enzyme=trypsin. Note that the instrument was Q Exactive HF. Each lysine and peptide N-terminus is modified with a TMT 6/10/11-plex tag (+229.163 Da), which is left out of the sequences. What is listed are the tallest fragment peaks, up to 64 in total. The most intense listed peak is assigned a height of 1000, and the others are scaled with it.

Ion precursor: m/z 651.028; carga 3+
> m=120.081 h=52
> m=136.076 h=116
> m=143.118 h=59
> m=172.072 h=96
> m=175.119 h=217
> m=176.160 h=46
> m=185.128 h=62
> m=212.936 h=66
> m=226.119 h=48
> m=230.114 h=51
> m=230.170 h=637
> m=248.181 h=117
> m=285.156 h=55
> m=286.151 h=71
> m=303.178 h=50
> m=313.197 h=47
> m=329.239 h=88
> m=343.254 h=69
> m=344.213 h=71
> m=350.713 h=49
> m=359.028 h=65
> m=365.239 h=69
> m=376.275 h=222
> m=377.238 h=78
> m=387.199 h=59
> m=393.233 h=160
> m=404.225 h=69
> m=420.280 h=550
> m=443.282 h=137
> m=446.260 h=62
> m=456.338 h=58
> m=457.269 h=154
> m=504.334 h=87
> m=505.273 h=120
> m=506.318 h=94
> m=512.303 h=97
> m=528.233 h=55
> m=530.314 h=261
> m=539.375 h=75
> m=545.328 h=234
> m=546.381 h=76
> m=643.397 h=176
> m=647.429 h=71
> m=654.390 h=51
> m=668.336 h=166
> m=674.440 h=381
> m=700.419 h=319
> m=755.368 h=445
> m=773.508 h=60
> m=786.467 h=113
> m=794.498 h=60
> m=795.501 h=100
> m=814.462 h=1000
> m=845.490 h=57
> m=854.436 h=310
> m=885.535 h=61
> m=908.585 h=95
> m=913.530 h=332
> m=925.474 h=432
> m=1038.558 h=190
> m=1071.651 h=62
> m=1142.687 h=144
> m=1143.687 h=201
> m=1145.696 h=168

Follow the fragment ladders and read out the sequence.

The precursor's neutral mass is 1950.062 Da, given m/z 651.028 and charge 3+.

y series | from C-terminus | start H2O + H+ (19.018):
y1 175.119: +156.101 = R
y2 303.178: +128.059 = Q
y3 404.225: +101.047 = T
y4 505.273: +101.048 = T
y5 668.336: +163.063 = Y
y6 755.368: +87.032 = S
y7 854.436: +99.068 = V
y8 925.474: +71.038 = A
y9 1038.558: +113.084 = L/I
Subtract the last y ion from the whole peptide (MH+): 912.51 = a stretch of undetermined residues

b ladder (N-terminus first), start = proton (1.007):
b1 344.213: +343.206 = N with the terminal +229.16
b2 443.282: +99.069 = V
b3 530.314: +87.032 = S
b4 643.397: +113.083 = L/I
b5 700.419: +57.022 = G
b6 814.462: +114.043 = N
b7 913.530: +99.068 = V

The match is NVSLGNVLAVSYTTQR (calculated mass 1950.074 Da). Caveat: nothing in these steps tells L from I.

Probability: 99%
Assigned peaks: {"y1 +R": 175.119, "y2 +Q": 303.178, "y3 +T": 404.225, "y4 +T": 505.273, "y5 +Y": 668.336, "y6 +S": 755.368, "y7 +V": 854.436, "y8 +A": 925.474, "y9 +L": 1038.558, "b1 +N": 344.213, "b2 +V": 443.282, "b3 +S": 530.314, "b4 +L": 643.397, "b5 +G": 700.419, "b6 +N": 814.462, "b7 +V": 913.530, "y2-NH3": 286.151, "y3-NH3": 387.199, "b3-H2O": 512.303, "a6": 786.467, "a7": 885.535, "internal-GN": 172.072, "internal-LA": 185.128, "internal-TQ": 230.114, "internal-LGN": 285.156, "immonium Y": 136.076, "whole tag": 230.170}